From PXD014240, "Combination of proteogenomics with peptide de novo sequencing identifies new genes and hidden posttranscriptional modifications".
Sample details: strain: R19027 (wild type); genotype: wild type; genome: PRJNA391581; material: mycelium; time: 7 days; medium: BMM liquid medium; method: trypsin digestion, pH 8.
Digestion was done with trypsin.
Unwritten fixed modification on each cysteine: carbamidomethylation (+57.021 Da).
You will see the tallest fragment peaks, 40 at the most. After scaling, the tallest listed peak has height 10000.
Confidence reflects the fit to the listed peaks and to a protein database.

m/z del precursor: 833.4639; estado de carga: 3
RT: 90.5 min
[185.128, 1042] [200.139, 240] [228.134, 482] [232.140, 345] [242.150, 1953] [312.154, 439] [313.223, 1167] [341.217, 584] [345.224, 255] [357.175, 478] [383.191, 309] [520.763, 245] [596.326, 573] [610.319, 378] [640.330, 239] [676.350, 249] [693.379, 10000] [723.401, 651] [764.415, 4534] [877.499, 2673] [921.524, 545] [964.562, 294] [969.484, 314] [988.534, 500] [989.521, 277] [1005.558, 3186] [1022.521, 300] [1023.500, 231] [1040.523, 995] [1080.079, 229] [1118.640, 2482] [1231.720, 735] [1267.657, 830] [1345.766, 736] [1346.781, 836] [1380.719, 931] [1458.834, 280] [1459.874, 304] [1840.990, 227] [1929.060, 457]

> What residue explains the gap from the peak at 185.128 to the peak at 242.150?
With a residue mass of 57.021, glycine (G) matches the gap of 57.022.

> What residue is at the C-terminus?
Arginine (R).

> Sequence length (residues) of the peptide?
Its length is 25 residues.

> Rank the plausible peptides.
IAGVETSPVDALNLLQLAPGGHLGR, 0.99

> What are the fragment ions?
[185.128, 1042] [b2] [200.139, 240] [int. LN-CO] [228.134, 482] [int. LN] [232.140, 345] [y2] [242.150, 1953] [b3] [312.154, 439] [int. PVD] [313.223, 1167] [a4] [341.217, 584] [b4] [345.224, 255] [y3] [357.175, 478] [int. AGVE] [383.191, 309] [int. PVDA] [520.763, 245] [unknown] [596.326, 573] [y6] [610.319, 378] [int. PVDALN] [640.330, 239] [b7-H2O] [676.350, 249] [y7-NH3] [693.379, 10000] [y7] [723.401, 651] [unknown] [764.415, 4534] [y8] [877.499, 2673] [y9] [921.524, 545] [unknown] [964.562, 294] [unknown] [969.484, 314] [b10] [988.534, 500] [y10-NH3] [989.521, 277] [unknown] [1005.558, 3186] [y10] [1022.521, 300] [b11-H2O] [1023.500, 231] [unknown] [1040.523, 995] [b11] [1080.079, 229] [unknown] [1118.640, 2482] [y11] [1231.720, 735] [y12] [1267.657, 830] [b13] [1345.766, 736] [y13] [1346.781, 836] [unknown] [1380.719, 931] [unknown] [1458.834, 280] [unknown] [1459.874, 304] [unknown] [1840.990, 227] [unknown] [1929.060, 457] [unknown]

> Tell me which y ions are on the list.
y2, y3, y6, y7, y8, y9, y10, y11, y12 and y13.

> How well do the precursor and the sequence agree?
Using the theoretical m/z of 833.4624, one obtains an error of +1.8 ppm.

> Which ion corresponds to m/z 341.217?
At m/z 341.217 the ion is b4, which denotes the first 4 residues (IAGV), charge 1+.